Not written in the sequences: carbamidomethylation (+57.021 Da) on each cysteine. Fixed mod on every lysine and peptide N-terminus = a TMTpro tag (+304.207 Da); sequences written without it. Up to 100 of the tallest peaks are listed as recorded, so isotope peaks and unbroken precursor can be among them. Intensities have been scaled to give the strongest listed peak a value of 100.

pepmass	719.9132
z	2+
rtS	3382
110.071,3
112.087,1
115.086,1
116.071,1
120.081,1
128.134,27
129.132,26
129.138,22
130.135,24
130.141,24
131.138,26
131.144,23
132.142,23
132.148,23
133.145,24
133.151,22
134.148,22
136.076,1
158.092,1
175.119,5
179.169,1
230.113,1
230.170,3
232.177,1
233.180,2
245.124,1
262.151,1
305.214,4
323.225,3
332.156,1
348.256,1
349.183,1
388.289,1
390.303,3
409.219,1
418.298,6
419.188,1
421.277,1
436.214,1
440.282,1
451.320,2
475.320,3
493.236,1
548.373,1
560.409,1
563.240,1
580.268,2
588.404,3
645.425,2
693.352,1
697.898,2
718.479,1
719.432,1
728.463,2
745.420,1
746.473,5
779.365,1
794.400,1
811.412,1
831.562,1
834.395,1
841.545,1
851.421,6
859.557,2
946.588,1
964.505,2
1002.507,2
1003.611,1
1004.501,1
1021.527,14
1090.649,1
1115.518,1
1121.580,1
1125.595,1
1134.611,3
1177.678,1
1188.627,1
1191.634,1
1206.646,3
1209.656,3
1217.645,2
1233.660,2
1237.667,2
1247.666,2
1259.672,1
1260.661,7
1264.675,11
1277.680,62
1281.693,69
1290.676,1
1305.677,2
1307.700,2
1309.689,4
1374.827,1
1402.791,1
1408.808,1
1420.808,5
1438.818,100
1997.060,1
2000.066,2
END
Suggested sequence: LGLGTISGSSSR (prob. 99%)
Modifications: only the fixed ones
Formula: C54[13C]7H108N16[15N]2O21
Calculated mass: 1437.8112 Da
Matched intensity: 68%
Cleavages seen: 11 of 11
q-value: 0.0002
Protein match: SET binding factor 2 (Sbf2, A0A8I6A009)
Location: 1119-1130
Species: Rattus norvegicus
Marked peaks: imm(R-NH3) = 112.09; reporter = 128.13; reporter = 129.13; reporter = 129.14; reporter = 130.14; reporter = 130.14; reporter = 131.14; reporter = 131.14; reporter = 132.14; reporter = 132.15; reporter = 133.15; reporter = 133.15; reporter = 134.15; y1-NH3 = 158.09; y1 = 175.12; y2-NH3 = 245.12; y2 = 262.15; intact tag = 305.21; y3-NH3 = 332.16; y3 = 349.18; a1 = 390.30; b1 = 418.30; y4-NH3 = 419.19; y4 = 436.21; b2 = 475.32; y5 = 493.24; a3 = 560.41; y6-NH3 = 563.24; y6 = 580.27; b3 = 588.40; b4 = 645.43; y7 = 693.35; a5 = 718.48; b5-H2O = 728.46; b5 = 746.47; y8 = 794.40; a6 = 831.56; y9-NH3 = 834.40; b6-H2O = 841.55; y9 = 851.42; b6 = 859.56; b7 = 946.59; y10 = 964.51; b8 = 1003.61; y11-NH3 = 1004.50; y11 = 1021.53; b9 = 1090.65; b10 = 1177.68; precursor = 1438.82

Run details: The sample was taken from Rattus norvegicus. The peptides come from proteins digested with trypsin. Measurements were performed with Q Exactive HF as the instrument.